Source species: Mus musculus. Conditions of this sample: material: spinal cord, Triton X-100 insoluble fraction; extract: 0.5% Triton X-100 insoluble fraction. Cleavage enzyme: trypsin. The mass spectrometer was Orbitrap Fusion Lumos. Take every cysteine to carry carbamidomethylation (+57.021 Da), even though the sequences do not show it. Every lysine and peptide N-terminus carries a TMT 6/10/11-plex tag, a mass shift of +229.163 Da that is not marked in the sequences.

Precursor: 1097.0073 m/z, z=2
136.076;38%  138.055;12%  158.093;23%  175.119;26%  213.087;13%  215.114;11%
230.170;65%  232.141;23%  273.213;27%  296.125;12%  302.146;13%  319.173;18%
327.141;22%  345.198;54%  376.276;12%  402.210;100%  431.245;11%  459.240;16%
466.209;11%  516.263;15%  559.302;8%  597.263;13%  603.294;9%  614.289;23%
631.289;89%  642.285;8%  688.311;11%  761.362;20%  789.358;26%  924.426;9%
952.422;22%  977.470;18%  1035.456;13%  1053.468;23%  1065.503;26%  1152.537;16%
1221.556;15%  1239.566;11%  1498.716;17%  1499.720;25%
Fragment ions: 175.119 (y1); 232.141 (y2); 319.173 (y3); 466.209 (y4); 345.198 (b1); 459.240 (b2); 516.263 (b3); 631.289 (b4); 688.311 (b5); 789.358 (b6); 952.422 (b7); 1053.468 (b8); 1152.537 (b9); 1239.566 (b10); 158.093 (y1-NH3); 215.114 (y2-NH3); 302.146 (y3-NH3); 402.210 (y4-CH4SO); 614.289 (y6-CH4SO); 977.470 (y9-CH4SO); 1498.716 (y14-CH4SO); 1035.456 (b8-H2O); 1221.556 (b10-H2O); 431.245 (a2); 603.294 (a4); 761.362 (a6); 924.426 (a7); 213.087 (internal PD); 136.076 (Y immonium); 230.170 (tag ion); 1499.720 (y14-CH4SO isotope)
ID: DNGDGTYTVSYLPDM[Oxidation]SGR [99%]
Chemical formula: C89[13C]4H142N23[15N]O35S
Mass error: +4.8 ppm
Matched intensity: 85%
Measured neutral mass: 2192.000 Da